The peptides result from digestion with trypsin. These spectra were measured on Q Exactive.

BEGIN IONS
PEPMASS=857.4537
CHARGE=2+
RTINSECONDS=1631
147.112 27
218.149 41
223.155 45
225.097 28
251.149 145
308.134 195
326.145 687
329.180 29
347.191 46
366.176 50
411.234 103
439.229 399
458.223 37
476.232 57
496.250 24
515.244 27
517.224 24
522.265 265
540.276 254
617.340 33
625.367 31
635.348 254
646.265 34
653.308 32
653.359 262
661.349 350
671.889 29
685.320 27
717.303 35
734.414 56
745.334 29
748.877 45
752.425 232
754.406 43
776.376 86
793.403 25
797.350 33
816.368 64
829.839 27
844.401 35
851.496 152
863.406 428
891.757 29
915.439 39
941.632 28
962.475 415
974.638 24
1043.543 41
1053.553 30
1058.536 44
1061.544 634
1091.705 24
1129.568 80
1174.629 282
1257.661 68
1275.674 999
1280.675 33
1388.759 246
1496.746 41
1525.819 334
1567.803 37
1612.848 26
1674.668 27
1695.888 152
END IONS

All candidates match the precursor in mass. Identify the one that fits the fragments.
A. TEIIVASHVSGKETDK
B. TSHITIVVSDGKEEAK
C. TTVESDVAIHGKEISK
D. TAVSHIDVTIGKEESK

B
Matched fragment ions of the b and y series: 4 for A, 24 for B, 3 for C and 4 for D.

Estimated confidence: secure
Fragment matches: 1275.674 y12, 326.145 b3, 1061.544 y10, 863.406 y8, 962.475 y9, 439.229 b4, 661.349 y6, 1525.819 y14, 1174.629 y11, 522.265 b5-H2O, 653.359 b6, 635.348 b6-H2O, 540.276 b5, 1388.759 y13, 752.425 b7, 308.134 b3-H2O, 851.496 b8, 251.149 int. HI, 411.234 a4, 776.376 y7, 1257.661 y12-H2O, 476.232 y4, 734.414 b7-H2O, 347.191 y3, 748.877 b14^2+, 223.155 int. HI-CO, 754.406 y14-H2O^2+, 1496.746 b14, 218.149 y2, 1567.803 b15, 458.223 y4-H2O, 625.367 a6, 1053.553 b10, 329.180 y3-H2O, 225.097 int. SH, 147.112 y1, 1612.848 y15